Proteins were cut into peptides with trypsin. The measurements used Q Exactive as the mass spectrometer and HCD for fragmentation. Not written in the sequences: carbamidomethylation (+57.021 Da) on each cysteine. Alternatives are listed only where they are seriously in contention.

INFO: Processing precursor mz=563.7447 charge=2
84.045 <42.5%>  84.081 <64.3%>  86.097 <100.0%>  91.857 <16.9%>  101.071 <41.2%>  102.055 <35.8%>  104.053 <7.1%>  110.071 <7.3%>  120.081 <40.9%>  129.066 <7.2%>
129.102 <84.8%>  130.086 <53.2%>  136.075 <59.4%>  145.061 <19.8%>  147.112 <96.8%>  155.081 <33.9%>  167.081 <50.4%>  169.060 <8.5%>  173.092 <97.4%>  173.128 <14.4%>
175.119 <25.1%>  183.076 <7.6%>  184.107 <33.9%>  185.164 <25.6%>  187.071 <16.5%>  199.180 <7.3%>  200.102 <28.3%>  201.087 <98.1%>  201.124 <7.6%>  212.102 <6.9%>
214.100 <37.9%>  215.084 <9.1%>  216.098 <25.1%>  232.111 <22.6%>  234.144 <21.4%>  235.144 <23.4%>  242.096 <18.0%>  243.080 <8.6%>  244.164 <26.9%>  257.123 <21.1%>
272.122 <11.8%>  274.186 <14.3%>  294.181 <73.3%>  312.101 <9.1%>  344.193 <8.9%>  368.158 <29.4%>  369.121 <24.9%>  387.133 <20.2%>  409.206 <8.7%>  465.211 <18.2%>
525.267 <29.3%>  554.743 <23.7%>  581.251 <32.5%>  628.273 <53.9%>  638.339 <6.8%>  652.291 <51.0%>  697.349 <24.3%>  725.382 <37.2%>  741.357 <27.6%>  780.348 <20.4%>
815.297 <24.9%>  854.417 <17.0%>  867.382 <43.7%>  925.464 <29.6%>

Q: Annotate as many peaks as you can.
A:
  147.112 y1+ +K
  294.181 y2+ +F
  409.206 y3+ +D
  581.251 y5+ +GD
  652.291 y6+ +A
  780.348 y8+ +GA
  867.382 y9+ +S
  129.102 y1-H2O+
  130.086 y1-NH3+
  242.096 b2-H2O+
  243.080 b2-NH3+
  387.133 b4-NH3+
  815.297 b9-H2O+
  101.071 a1+
  232.111 a2+
  554.743 parent-H2O++
  200.102 internal GAA
  216.098 internal SGA
  257.123 internal GAAG
  84.045 Imm-Q-NH3
  84.081 Imm-K-NH3
  104.053 Imm-M
  120.081 Imm-F

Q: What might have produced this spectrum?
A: QMSGAAGDDFK (99%)

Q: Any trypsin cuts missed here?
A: No site was missed.